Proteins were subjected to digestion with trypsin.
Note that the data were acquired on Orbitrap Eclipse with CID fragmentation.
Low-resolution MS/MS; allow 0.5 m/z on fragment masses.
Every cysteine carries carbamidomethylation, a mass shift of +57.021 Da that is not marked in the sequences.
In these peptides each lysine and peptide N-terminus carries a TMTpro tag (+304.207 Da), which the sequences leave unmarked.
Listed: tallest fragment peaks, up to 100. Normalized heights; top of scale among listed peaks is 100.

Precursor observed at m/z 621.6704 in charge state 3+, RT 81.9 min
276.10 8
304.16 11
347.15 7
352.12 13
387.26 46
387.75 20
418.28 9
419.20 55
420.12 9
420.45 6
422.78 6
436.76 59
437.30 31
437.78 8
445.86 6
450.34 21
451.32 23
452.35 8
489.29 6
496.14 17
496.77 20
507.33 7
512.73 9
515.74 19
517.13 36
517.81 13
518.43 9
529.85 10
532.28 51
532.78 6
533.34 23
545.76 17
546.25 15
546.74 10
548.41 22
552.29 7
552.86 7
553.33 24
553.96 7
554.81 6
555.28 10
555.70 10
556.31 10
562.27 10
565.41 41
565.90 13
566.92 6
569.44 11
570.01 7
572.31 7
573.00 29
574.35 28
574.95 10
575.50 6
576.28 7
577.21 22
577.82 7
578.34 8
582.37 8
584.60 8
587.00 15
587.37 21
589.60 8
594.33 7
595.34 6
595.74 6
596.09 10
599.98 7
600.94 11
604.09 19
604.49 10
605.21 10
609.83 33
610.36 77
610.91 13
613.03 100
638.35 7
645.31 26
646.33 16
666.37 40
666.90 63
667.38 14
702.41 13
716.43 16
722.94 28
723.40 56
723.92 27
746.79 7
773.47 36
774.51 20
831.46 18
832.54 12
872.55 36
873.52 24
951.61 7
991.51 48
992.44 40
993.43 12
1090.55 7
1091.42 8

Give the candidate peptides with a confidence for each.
{"LVGQAVCDAIIDER": "99%"}

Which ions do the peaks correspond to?
419.20 y3; 532.28 y4; 991.51 y8; 565.41 b8-H2O^2; 666.37 b10^2; 517.13 b7^2; 872.55 b6; 773.47 b5; 609.83 b9^2; 574.35 b3 or b8^2; 722.94 b11^2; 645.31 y5; 873.52 b6 isotope; 774.51 b5 isotope; 831.46 y7; 545.76 y9^2; 496.14 y8^2; 716.43 y6; 702.41 b4; 832.54 y7 isotope; 600.94 b9-H2O^2; 304.16 y2; 418.28 b1; 420.12 y3 isotope; 572.31 y10-H2O^2; 1090.55 y9; 489.29 a2

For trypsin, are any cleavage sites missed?
No missed cleavages.

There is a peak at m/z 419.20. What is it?
The annotation at m/z 419.20 is y3, which stands for the last 3 residues (DER), charge 1+.

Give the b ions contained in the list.
b1, b4, b5, b6, b7, b9, b10 and b11.

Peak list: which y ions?
y2, y3, y4, y5, y6, y7, y8 and y9.